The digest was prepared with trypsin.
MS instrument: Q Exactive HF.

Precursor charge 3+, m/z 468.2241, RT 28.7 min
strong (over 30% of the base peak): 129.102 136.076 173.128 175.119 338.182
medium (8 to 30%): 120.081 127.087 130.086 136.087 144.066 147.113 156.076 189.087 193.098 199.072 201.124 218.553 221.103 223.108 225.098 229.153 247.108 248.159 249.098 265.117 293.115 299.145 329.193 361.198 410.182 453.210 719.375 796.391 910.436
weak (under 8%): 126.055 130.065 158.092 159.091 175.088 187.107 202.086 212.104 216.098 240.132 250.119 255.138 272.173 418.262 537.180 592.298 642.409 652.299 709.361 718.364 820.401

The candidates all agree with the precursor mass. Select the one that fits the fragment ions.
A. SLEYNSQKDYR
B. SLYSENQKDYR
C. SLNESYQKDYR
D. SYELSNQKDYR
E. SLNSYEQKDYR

A, that is, SLEYNSQKDYR.

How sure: very high
Annotation:
m/z 136.076: Y immonium
m/z 173.128: a2
m/z 338.182: y2
m/z 175.119: y1
m/z 201.124: b2
m/z 453.210: y3
m/z 910.436: y7
m/z 796.391: y6
m/z 709.361: y5
m/z 158.092: y1-NH3